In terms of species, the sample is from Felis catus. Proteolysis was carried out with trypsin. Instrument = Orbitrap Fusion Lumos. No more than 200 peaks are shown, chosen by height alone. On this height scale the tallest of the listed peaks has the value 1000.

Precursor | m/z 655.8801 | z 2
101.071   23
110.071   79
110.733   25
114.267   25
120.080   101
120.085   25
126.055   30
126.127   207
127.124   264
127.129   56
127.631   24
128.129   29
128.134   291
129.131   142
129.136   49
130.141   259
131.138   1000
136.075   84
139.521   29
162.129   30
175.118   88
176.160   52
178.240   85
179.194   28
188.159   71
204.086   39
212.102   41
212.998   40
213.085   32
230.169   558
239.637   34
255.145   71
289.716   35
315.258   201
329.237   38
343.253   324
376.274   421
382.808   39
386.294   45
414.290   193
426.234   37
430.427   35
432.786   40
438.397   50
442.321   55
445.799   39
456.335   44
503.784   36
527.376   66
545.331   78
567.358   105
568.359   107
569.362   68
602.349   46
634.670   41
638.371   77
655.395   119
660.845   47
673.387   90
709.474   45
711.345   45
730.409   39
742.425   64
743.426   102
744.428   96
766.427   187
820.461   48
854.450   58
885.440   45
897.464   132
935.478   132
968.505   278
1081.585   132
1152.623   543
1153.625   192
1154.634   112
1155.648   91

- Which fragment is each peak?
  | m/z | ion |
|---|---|
| 120.080 | immonium F |
| 126.127 | tag reporter |
| 127.124 | tag reporter |
| 127.129 | tag reporter |
| 128.129 | tag reporter |
| 128.134 | tag reporter |
| 129.131 | tag reporter |
| 129.136 | tag reporter |
| 130.141 | tag reporter |
| 131.138 | tag reporter |
| 230.169 | tag ion |
| 315.258 | a1 |
| 343.253 | b1 |
| 376.274 | y1 |
| 386.294 | a2 |
| 414.290 | b2 |
| 545.331 | b3 |
| 602.349 | b4 |
| 638.371 | y3 |
| 673.387 | b5 |
| 766.427 | y5 |
| 820.461 | b6 |
| 897.464 | y6 |
| 935.478 | b7 |
| 968.505 | y7 |

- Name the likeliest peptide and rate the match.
  [TMT6plex]-IAMGAFDK[TMT6plex] (very strong, 99%)